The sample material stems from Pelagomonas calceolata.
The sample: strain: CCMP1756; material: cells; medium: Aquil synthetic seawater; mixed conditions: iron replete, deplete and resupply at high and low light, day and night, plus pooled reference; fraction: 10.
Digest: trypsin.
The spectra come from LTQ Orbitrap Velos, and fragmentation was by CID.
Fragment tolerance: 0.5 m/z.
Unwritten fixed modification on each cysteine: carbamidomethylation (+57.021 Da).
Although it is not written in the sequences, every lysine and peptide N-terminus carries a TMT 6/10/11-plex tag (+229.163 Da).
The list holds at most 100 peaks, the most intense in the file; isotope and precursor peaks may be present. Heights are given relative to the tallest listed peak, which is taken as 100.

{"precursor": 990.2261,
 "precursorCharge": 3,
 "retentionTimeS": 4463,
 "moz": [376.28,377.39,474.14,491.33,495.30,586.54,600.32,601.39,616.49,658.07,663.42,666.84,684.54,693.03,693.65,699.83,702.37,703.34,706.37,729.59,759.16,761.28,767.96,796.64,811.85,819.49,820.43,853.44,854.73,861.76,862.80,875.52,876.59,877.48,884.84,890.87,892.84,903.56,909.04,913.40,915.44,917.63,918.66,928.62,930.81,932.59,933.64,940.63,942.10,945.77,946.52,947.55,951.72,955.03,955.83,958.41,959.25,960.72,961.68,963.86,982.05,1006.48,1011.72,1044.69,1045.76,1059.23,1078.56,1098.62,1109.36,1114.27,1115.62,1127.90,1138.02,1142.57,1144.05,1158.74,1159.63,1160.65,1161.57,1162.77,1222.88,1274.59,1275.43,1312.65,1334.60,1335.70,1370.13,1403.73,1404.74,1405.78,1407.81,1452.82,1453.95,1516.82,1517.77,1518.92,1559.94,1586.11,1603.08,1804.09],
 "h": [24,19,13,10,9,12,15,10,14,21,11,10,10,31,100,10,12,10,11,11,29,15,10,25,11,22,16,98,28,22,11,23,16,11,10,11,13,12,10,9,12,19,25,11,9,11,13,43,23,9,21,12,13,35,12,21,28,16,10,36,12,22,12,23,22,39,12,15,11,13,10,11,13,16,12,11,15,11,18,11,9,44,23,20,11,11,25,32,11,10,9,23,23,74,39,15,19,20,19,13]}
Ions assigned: 796.64 (y7), 853.44 (y8), 940.63 (y9), 1011.72 (y10), 1098.62 (y11), 1452.82 (y15), 600.32 (b4), 875.52 (b7), 946.52 (b8), 1403.73 (b13), 1516.82 (b14), 759.16 (b14^2), 876.59 (b7 13C), 947.55 (b8 13C), 1404.74 (b13 13C), 1453.95 (y15 13C), 1517.77 (b14 13C)
Proposed sequence: VASLAGFAVDATALPVASSASGPIQLIGR, 0.99
Modified residues: only the fixed ones
Calculated monoisotopic mass: 2967.6596 Da
Precursor error: -1.1 ppm
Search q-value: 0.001